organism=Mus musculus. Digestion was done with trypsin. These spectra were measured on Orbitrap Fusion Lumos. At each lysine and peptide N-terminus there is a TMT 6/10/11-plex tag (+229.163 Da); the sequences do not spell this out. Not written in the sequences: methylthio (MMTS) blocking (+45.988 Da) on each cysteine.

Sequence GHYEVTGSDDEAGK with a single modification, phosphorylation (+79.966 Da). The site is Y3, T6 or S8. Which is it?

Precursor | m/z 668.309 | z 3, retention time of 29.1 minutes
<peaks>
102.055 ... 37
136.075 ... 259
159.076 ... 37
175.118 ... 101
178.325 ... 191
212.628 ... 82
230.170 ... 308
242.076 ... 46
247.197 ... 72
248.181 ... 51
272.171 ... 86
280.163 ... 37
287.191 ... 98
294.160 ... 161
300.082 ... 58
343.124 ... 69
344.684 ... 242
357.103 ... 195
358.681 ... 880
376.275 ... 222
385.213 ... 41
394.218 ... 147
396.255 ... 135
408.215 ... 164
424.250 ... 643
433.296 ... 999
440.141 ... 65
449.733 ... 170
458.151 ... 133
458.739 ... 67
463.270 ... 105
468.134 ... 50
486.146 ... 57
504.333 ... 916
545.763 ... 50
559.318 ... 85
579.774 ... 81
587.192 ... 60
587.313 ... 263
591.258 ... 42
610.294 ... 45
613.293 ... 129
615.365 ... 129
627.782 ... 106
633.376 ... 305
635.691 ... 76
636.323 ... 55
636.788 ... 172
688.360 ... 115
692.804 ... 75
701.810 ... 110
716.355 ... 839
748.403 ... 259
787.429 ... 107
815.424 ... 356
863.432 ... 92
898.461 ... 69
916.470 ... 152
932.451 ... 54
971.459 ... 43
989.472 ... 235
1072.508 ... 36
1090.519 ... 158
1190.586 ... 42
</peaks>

The modification lies on S8, hence GHYEVTGS(ph)DDEAGK. The site that agrees with b6++ at 458.739 and b6 at 916.470 is S8 and not T6. b4++ at 358.681, b4 at 716.355 and b5 at 815.424: consistent with S8, not with Y3.

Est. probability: 99%
Assignments: 102.055 [immonium E], 136.075 [immonium Y], 159.076 [TG internal], 212.628 [b2++], 230.170 [whole tag], 287.191 [b1], 294.160 [b3++], 358.681 [b4++], 376.275 [y1], 396.255 [a2], 408.215 [b5++], 424.250 [b2], 433.296 [y2], 449.733 [b6-H2O++], 458.739 [b6++], 504.333 [y3], 545.763 [y9-H3PO4++], 559.318 [a3], 587.313 [b3], 615.365 [y4-H2O], 633.376 [y4], 636.788 [b10-H3PO4++], 688.360 [a4], 716.355 [b4], 748.403 [y5], 787.429 [a5], 815.424 [b5], 863.432 [y6], 898.461 [b6-H2O], 916.470 [b6], 932.451 [y7-H3PO4], 989.472 [y8-H3PO4], 1090.519 [y9-H3PO4]